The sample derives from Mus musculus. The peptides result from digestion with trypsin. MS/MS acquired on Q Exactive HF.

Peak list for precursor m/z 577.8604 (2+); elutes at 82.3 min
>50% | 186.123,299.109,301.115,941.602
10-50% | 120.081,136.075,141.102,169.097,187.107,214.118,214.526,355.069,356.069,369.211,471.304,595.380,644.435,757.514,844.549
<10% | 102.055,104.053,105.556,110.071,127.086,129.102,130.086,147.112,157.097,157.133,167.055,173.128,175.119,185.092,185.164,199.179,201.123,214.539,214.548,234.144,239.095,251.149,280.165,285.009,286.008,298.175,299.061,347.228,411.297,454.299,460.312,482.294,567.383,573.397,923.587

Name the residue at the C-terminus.
It is lysine (K).

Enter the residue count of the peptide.
It contains 11 residues.

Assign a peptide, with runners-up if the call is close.
1. NVPSLAILLSK - 99%

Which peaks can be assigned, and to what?
129.102  y1-H2O+
130.086  y1-NH3+
147.112  y1+
157.097  int. PS-CO
173.128  int. SL-CO
185.092  int. PS
186.123  a2+
201.123  int. SL
214.118  b2+
234.144  y2+
280.165  int. PSL-H2O
298.175  int. PSL
347.228  y3+
369.211  int. PSLA
411.297  int. LAIL
460.312  y4+
471.304  y9++
482.294  int. PSLAI
573.397  y5+
595.380  int. PSLAIL
644.435  y6+
757.514  y7+
844.549  y8+
923.587  y9-H2O+
941.602  y9+